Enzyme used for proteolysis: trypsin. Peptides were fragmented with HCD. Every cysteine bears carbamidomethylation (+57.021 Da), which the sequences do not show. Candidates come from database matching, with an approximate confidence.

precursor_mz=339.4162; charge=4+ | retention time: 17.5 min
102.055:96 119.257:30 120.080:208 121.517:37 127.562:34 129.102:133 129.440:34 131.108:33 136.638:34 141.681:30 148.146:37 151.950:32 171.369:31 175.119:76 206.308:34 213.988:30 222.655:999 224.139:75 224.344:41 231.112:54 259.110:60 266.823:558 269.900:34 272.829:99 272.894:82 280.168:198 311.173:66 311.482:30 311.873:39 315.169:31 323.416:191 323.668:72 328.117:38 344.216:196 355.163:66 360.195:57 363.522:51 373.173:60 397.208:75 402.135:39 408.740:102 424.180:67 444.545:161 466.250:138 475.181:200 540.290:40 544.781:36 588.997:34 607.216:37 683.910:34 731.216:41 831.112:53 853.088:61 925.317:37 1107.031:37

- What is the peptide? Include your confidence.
  1. M[+15.9949]EFDEKDLRR (0.99)

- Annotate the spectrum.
  imm. E = 102.055 | imm. F = 120.080 | y1 = 175.119 | y3++ = 222.655 | y6+++ = 272.829 | y4++ = 280.168 | y7+++ = 311.173 | prec-CH4SO++++ = 323.416 | prec-CH4SO++++ iso1 = 323.668 | y5++ = 344.216 | DEK-H2O internal = 355.163 | y8+++ = 360.195 | DEK internal = 373.173 | y6++ = 408.740 | y7++ = 466.250 | b4-CH4SO = 475.181

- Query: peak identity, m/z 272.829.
  Assignment for m/z 272.829: y6+++, i.e. the last 6 residues (EKDLRR), charge 3+.

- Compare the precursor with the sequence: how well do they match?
  The calculated m/z is 339.4160, so the error is +0.7 ppm.